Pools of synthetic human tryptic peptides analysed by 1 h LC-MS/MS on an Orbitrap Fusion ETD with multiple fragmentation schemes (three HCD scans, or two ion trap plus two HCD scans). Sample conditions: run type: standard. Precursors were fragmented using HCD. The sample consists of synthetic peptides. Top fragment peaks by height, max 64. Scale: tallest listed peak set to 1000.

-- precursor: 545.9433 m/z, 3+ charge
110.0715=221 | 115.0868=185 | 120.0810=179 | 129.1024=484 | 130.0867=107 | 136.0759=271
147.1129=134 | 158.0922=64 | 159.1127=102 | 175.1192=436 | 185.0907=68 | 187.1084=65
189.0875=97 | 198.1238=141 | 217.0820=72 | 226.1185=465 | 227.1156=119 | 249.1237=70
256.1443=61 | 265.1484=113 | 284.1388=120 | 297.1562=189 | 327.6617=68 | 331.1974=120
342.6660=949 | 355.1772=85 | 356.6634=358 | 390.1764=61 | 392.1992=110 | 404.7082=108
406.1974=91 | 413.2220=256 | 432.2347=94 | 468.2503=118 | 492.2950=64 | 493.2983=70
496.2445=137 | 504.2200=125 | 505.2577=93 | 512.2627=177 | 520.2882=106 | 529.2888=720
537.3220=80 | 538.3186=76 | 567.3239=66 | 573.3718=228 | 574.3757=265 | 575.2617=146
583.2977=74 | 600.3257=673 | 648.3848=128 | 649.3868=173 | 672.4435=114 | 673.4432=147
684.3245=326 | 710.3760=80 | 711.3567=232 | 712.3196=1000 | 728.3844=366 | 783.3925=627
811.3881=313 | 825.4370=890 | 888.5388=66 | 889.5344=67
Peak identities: y1 +R 175.12, y3 +WA 432.23, y4 +P 529.29, y4^2 265.15, y5 +A 600.33, y6 +Q 728.38, y7 +P 825.44, y7^2 413.22, y12^2 710.38, b2 +SE 217.08, b4 +MR 504.22, b5 +A 575.26, b6 +H 712.32, b6^2 356.66, b7 +V 811.39, b7^2 406.20, y1-NH3 158.09, y4-NH3 512.26, y5-NH3 583.30, y6-NH3 711.36, y7-NH3^2 404.71, a2 189.09, a6 684.32, a7 783.39, internal PQ-CO 198.12, internal PQ 226.12, internal PW-CO 256.14, internal PW 284.14, internal PQA 297.16, internal APW 355.18, internal MRAH 496.24, H immonium 110.07
First choice: SEMRAHVPQAPWAR
Confidence: near certain
Formula: C71H110N24O19S; Calculated mass: 1634.8100 Da; Mass error: -1.2 ppm; Residues the ladder does not order: S1-E2, M3-R4, W12-A13
Probable second peptide in the scan: SRYLKPSQVSVVIR/3 at m/z 544.66, with b4 520.29, y5 573.37, b5 648.38, y6 672.44